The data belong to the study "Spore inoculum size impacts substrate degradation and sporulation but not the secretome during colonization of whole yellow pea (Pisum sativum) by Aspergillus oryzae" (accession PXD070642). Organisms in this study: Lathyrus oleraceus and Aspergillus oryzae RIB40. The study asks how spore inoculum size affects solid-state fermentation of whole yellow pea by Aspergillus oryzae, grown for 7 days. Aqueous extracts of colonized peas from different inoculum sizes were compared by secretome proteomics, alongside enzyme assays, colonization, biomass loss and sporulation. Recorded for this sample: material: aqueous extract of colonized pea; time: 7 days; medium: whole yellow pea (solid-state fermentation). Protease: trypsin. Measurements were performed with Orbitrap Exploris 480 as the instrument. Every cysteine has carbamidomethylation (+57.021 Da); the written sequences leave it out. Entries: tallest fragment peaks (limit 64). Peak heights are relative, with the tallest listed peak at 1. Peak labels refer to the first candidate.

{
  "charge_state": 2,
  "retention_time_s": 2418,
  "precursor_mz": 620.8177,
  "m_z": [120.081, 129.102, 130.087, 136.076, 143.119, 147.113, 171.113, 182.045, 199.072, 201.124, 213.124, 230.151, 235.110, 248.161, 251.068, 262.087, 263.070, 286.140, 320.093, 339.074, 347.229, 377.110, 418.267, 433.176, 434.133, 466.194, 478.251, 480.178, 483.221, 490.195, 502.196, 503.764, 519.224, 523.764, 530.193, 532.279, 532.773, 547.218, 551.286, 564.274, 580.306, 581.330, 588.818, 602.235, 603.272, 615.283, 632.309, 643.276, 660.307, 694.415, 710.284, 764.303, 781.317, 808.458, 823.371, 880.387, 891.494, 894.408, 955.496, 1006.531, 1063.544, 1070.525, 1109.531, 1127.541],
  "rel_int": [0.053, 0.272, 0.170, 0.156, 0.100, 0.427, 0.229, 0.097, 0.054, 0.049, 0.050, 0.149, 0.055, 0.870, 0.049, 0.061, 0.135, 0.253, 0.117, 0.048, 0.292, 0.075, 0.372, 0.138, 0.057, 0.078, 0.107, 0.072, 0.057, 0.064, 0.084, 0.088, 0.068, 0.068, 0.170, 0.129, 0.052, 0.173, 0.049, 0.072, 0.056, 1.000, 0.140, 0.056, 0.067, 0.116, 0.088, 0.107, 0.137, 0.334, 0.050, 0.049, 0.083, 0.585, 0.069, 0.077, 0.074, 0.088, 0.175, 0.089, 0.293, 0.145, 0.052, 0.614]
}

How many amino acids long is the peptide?
It has 11 residues.

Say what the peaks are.
  147.113 y1 +K
  248.161 y2 +T
  347.229 y3 +V
  418.267 y4 +A
  581.330 y5 +Y
  694.415 y6 +I
  808.458 y7 +N
  955.496 y8 +M[Oxidation]
  478.251 y8²⁺
  1070.525 y9 +D
  1127.541 y10 +G
  564.274 y10²⁺
  171.113 b2 +LG
  286.140 b3 +D
  433.176 b4 +M[Oxidation]
  547.218 b5 +N
  660.307 b6 +I
  823.371 b7 +Y
  894.408 b8 +A
  129.102 y1-H2O
  130.087 y1-NH3
  230.151 y2-H2O
  891.494 y8-CH4SO
  1063.544 y10-CH4SO
  1109.531 y10-H2O
  532.279 y10-CH4SO²⁺
  483.221 b5-CH4SO
  530.193 b5-NH3
  643.276 b6-NH3
  143.119 a2
  519.224 a5
  632.309 a6
  588.818 precursor-CH4SO²⁺
  201.124 internal VT
  235.110 internal YA
  262.087 internal M[Oxidation]N
  263.070 internal DM[Oxidation]
  320.093 internal GDM[Oxidation]
  377.110 internal DM[Oxidation]N
  434.133 internal GDM[Oxidation]N
  490.195 internal DM[Oxidation]NI
  136.076 immonium Y

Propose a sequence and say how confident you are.
LGDM[Oxidation]NIYAVTK, 0.99

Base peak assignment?
At m/z 581.330: y5, corresponding to the last 5 residues (YAVTK), charge 1+.

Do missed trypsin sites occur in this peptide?
None were missed.

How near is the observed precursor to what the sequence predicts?
The error is +3.2 ppm relative to the theoretical m/z of 620.8157.